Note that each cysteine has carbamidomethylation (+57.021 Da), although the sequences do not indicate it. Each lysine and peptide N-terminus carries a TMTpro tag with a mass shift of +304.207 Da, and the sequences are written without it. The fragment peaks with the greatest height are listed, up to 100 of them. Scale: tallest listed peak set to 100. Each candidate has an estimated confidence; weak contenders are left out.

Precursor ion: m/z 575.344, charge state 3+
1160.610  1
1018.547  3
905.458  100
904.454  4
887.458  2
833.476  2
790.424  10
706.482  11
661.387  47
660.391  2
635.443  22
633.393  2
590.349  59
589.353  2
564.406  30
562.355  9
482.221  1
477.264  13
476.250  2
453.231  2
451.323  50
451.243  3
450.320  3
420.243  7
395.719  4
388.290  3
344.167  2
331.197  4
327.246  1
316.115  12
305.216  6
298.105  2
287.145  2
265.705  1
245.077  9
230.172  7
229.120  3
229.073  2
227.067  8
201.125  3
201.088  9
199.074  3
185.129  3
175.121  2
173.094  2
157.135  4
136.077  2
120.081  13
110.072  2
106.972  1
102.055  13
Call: DGLAEDLAALK
Certainty: very high, 99%
Monoisotopic mass: 1723.0013 Da
Explained intensity: 86%
Cleavages seen: 10 of 10
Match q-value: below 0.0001
Neutral mass: 1723.010 Da
Peak identities: 102.055 E immonium, 157.135 LA-CO internal, 173.094 AE-CO internal, 185.129 LA internal, 201.088 AE internal, 201.125 DL-CO internal, 227.067 ED-H2O internal, 229.120 DL internal, 245.077 ED internal, 298.105 AED-H2O internal, 305.216 cleaved tag, 316.115 AED internal, 420.243 b(1), 451.323 y(1), 477.264 b(2), 562.355 a(3), 564.406 y(2), 590.349 b(3), 633.393 a(4), 635.443 y(3), 661.387 b(4), 706.482 y(4), 790.424 b(5), 905.458 b(6), 1018.547 b(7), 1160.610 b(9)

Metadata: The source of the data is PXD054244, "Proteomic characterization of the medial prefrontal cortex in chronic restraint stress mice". Material from Mus musculus was analysed. Recorded for this sample: material: medial prefrontal cortex. Proteins were cut into peptides with trypsin. Measured on Orbitrap Fusion Lumos.